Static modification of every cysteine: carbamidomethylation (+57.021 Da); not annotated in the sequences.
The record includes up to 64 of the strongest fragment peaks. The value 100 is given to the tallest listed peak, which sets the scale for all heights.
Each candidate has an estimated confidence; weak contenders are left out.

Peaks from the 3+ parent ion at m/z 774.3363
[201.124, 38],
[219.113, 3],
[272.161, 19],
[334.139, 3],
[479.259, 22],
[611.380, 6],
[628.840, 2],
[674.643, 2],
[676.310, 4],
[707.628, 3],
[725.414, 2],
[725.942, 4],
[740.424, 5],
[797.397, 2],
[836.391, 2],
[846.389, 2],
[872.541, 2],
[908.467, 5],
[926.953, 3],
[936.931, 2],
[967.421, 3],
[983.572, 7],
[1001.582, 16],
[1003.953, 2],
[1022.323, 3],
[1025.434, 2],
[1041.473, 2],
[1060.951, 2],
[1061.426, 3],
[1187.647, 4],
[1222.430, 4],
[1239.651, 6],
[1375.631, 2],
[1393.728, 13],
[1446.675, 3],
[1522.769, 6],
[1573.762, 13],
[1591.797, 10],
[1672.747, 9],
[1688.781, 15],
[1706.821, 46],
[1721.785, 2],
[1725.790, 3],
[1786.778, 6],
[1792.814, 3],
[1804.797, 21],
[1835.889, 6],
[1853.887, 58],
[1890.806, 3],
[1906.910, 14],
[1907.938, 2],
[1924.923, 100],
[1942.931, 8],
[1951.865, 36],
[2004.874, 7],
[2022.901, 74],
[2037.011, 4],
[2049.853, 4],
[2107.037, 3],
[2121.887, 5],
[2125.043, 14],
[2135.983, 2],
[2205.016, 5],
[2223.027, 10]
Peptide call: SLAFDS[Phospho]EHS[Phospho]ADEK[Label:2H(4)]EK[Label:2H(4)]PCAK[Label:2H(4)] (prob. 99%)
Mods: phosphorylation on S6, phosphorylation on S9, a SILAC label on K13, a SILAC label on K15 and a SILAC label on K19; Precursor mass error: -0.1 ppm; Cleavages seen: 8 of 18; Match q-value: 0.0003; Protein match: Histone-lysine N-methyltransferase, H3 lysine-36 specific (NSD1, Q96L73); Position in protein: 478-496; Species: Homo sapiens
Peak assignments:
[201.124, 38] "b2",
[219.113, 3] "internal AF",
[272.161, 19] "b3",
[334.139, 3] "internal AFD",
[479.259, 22] "y4",
[611.380, 6] "y5",
[628.840, 2] "y11-H3PO4++",
[674.643, 2] "unassigned",
[676.310, 4] "unassigned",
[707.628, 3] "y17+++",
[725.414, 2] "unassigned",
[725.942, 4] "unassigned",
[740.424, 5] "y6",
[797.397, 2] "unassigned",
[836.391, 2] "unassigned",
[846.389, 2] "unassigned",
[872.541, 2] "y7",
[908.467, 5] "unassigned",
[926.953, 3] "unassigned",
[936.931, 2] "unassigned",
[967.421, 3] "unassigned",
[983.572, 7] "y8-H2O",
[1001.582, 16] "y8",
[1003.953, 2] "unassigned",
[1022.323, 3] "unassigned",
[1025.434, 2] "y16++",
[1041.473, 2] "unassigned",
[1060.951, 2] "y17++",
[1061.426, 3] "unassigned",
[1187.647, 4] "y10",
[1222.430, 4] "b11-H3PO4",
[1239.651, 6] "unassigned",
[1375.631, 2] "unassigned",
[1393.728, 13] "y12-H3PO4",
[1446.675, 3] "unassigned",
[1522.769, 6] "y13-H3PO4",
[1573.762, 13] "unassigned",
[1591.797, 10] "unassigned",
[1672.747, 9] "unassigned",
[1688.781, 15] "unassigned",
[1706.821, 46] "unassigned",
[1721.785, 2] "unassigned",
[1725.790, 3] "unassigned",
[1786.778, 6] "unassigned",
[1792.814, 3] "unassigned",
[1804.797, 21] "y15-H3PO4",
[1835.889, 6] "unassigned",
[1853.887, 58] "unassigned",
[1890.806, 3] "unassigned",
[1906.910, 14] "unassigned",
[1907.938, 2] "unassigned",
[1924.923, 100] "unassigned",
[1942.931, 8] "unassigned",
[1951.865, 36] "y16-H3PO4",
[2004.874, 7] "unassigned",
[2022.901, 74] "y17-H3PO4",
[2037.011, 4] "unassigned",
[2049.853, 4] "y16",
[2107.037, 3] "unassigned",
[2121.887, 5] "unassigned",
[2125.043, 14] "unassigned",
[2135.983, 2] "y18-H3PO4",
[2205.016, 5] "unassigned",
[2223.027, 10] "unassigned"

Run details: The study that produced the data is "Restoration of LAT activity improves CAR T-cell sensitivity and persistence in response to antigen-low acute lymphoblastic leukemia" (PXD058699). The sample was obtained from Homo sapiens. Protease used: trypsin. Data acquired on Q Exactive HF-X. The software merged each recognised isotope cluster into one peak at charge 1.